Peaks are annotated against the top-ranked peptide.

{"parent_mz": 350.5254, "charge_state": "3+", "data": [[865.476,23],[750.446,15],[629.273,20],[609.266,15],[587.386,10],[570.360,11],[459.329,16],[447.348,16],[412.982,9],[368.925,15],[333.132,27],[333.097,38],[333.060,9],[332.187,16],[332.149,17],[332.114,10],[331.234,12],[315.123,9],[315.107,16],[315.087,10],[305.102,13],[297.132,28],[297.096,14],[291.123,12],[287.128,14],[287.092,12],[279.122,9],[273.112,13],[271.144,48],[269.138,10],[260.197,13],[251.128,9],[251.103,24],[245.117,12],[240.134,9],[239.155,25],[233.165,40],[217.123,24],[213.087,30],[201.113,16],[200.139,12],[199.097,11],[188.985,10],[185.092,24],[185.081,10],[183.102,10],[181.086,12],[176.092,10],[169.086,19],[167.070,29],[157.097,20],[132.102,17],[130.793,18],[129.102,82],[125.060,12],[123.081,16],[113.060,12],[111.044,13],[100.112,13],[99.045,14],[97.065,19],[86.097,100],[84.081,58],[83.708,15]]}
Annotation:
y1 +L: 132.102
y2 +K: 260.197
y3 +A: 331.234
y4 +K: 459.329
y5 +Q: 587.386
y6 +Y: 750.446
y7 +D: 865.476
b2 +SP: 185.092
y5-NH3: 570.360
a2: 157.097
Imm-K-NH3: 84.081
Imm-L/I: 86.097
Top hit: SPDYQKAKL
Confidence: very high
Other candidates: nothing close
Elemental formula: C47H76N12O15 | Monoisotopic mass: 1048.5553 Da | Error: -0.9 ppm | Bond coverage: 7 of 8 | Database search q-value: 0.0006 | From protein: Membrane-spanning 4-domains subfamily A member 3 (MS4A3, Q96HJ5) | Measured neutral mass: 1048.554 Da

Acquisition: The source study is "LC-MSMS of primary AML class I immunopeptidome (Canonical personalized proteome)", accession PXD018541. Organism of origin: Homo sapiens. Sample details: material: leukemic blasts; clinical group: acute myeloid leukemia; extract: MHC class I peptides. Which protease was used? None; the peptides were measured undigested. Recorded on Q Exactive HF.